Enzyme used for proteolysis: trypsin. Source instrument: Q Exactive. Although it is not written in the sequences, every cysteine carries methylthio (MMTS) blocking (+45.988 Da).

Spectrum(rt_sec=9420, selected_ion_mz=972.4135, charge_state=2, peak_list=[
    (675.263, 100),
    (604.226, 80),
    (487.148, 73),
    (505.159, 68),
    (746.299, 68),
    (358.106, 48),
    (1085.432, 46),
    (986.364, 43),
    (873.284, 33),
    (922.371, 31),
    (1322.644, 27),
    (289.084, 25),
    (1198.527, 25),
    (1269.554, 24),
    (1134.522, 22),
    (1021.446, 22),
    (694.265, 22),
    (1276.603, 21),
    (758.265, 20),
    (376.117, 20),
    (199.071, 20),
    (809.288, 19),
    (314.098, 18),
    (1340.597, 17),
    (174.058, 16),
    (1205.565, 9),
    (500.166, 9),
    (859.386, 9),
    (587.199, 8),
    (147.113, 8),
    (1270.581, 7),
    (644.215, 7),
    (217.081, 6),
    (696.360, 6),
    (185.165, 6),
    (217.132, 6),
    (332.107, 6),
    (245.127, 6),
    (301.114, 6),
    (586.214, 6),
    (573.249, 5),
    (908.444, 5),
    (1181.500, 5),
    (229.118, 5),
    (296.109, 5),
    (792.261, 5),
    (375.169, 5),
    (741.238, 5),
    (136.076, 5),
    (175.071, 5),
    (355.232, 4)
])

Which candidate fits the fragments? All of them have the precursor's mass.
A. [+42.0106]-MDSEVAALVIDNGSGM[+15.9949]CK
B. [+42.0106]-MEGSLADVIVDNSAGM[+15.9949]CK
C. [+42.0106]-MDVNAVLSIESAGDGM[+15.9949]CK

A: [+42.0106]-MDSEVAALVIDNGSGM[+15.9949]CK.

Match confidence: almost certain, 99%
Identified fragments: [(147.113, "y1"), (174.058, "b1"), (199.071, "internal-SE-H2O"), (217.081, "internal-SE"), (229.118, "internal-EV"), (289.084, "b2"), (296.109, "y2"), (314.098, "internal-DSE-H2O"), (332.107, "internal-DSE"), (355.232, "internal-VAAL"), (358.106, "b3-H2O"), (376.117, "b3"), (487.148, "b4-H2O"), (500.166, "y4"), (505.159, "b4"), (586.214, "b5-H2O"), (587.199, "y5"), (604.226, "b5"), (644.215, "y6"), (675.263, "b6"), (694.265, "y7-CH4SO"), (741.238, "y7-NH3"), (746.299, "b7"), (758.265, "y7"), (809.288, "y8-CH4SO"), (859.386, "b8"), (873.284, "y8"), (922.371, "y9-CH4SO"), (986.364, "y9"), (1021.446, "y10-CH4SO"), (1085.432, "y10"), (1134.522, "y11-CH4SO"), (1181.500, "y11-NH3"), (1198.527, "y11"), (1205.565, "y12-CH4SO"), (1269.554, "y12"), (1276.603, "y13-CH4SO"), (1340.597, "y13")]